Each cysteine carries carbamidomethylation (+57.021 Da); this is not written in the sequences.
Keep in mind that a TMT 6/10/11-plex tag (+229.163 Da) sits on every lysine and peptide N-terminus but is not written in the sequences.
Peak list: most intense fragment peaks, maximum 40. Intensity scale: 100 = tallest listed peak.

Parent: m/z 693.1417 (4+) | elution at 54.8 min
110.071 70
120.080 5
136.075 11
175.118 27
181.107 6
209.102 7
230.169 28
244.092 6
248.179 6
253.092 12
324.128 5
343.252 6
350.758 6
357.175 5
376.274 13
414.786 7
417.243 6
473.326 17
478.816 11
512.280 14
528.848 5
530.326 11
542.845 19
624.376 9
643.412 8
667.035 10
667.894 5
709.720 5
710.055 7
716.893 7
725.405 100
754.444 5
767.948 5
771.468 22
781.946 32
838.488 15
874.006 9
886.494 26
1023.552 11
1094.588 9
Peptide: IKQQQYSDLLAHDQLLLER
Probability correct: 99%
Modifications: only the fixed ones
Formula: C118[13C]8H207N31[15N]2O36
Theoretical neutral mass: 2768.5591 Da
Explained intensity: 91%
Protein match: Phosphatidylinositol 3,4,5-trisphosphate 5-phosphatase 1 (Inpp5d, Q9ES52)
Protein positions: 609-627
Precursor neutral mass: 2768.538 Da
Marked peaks:
110.071 70 imm. H
120.080 5 ?
136.075 11 imm. Y
175.118 27 y1
181.107 6 internal-AH-CO
209.102 7 internal-AH
230.169 28 cleaved tag
244.092 6 internal-DQ
248.179 6 ?
253.092 12 internal-HD
324.128 5 internal-AHD
343.252 6 b1
350.758 6 b2^2+
357.175 5 internal-DQL
376.274 13 ?
414.786 7 b3^2+
417.243 6 y3
473.326 17 ?
478.816 11 b4^2+
512.280 14 y8^2+
528.848 5 ?
530.326 11 y4
542.845 19 b5^2+
624.376 9 b6^2+
643.412 8 y5
667.035 10 b13^3+
667.894 5 b7^2+
709.720 5 b14^3+
710.055 7 b14^3+ isotope
716.893 7 b8-NH3^2+
725.405 100 b8^2+
754.444 5 y6-NH3
767.948 5 ?
771.468 22 y6
781.946 32 b9^2+
838.488 15 b10^2+
874.006 9 b11^2+
886.494 26 y7
1023.552 11 y8
1094.588 9 y9

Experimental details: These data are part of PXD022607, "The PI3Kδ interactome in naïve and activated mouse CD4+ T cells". Origin (species): Mus musculus. The peptides result from digestion with trypsin. Tandem mass spectra were obtained on Q Exactive Plus by means of HCD fragmentation.